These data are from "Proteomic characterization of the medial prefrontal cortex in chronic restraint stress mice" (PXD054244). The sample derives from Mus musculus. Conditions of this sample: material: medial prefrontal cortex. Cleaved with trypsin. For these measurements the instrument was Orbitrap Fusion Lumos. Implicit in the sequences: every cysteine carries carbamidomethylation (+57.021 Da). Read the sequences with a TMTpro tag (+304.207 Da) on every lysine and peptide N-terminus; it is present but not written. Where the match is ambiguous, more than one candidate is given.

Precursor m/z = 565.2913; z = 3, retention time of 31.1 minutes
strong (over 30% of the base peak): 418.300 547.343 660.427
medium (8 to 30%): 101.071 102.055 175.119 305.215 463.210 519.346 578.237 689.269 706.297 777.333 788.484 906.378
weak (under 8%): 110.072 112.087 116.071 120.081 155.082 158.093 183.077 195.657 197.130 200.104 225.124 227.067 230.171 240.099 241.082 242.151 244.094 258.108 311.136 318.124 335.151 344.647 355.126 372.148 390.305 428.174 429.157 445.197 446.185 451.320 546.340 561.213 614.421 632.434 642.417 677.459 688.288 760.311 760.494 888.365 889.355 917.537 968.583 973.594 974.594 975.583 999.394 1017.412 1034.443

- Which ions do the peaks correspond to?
  547.343 -> b2 | 418.300 -> b1 | 660.427 -> b3 | 463.210 -> y3 | 101.071 -> Imm-Q | 777.333 -> y6 | 706.297 -> y5 | 578.237 -> y4 | 906.378 -> y7 | 102.055 -> Imm-E | 175.119 -> y1 | 788.484 -> b4 | 689.269 -> y5-NH3 | 305.215 -> intact tag | 519.346 -> a2 | 632.434 -> a3 | 390.305 -> a1 | 318.124 -> y2-NH3 | 446.185 -> y3-NH3 | 335.151 -> y2 | 888.365 -> y7-H2O | 1017.412 -> y8-NH3 | 158.093 -> y1-NH3 | 242.151 -> internal LQ | 642.417 -> b3-H2O | 244.094 -> internal QD | 258.108 -> internal QE | 889.355 -> y7-NH3 | 200.104 -> internal AQ | 344.647 -> y5-H2O++ | 561.213 -> y4-NH3 | 917.537 -> b5 | 760.311 -> y6-NH3 | 688.288 -> y5-H2O | 445.197 -> y3-H2O | 760.494 -> a4 | 112.087 -> Imm-R-NH3 | 240.099 -> internal QE-H2O | 1034.443 -> y8

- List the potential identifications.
  LELQEAQDQCR (firm)

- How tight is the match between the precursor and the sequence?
  Theoretical m/z = 565.2881, thus error = +5.6 ppm.

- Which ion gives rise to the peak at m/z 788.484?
  Ion: b4. m/z: 788.484. Corresponds to the first 4 residues (LELQ), charge 1+.

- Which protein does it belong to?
  CAP-Gly domain-containing linker protein 2 (Clip2, Q9Z0H8), residues 717 to 727 (other genes whose proteins hold it: 1).

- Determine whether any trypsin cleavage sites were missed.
  None present.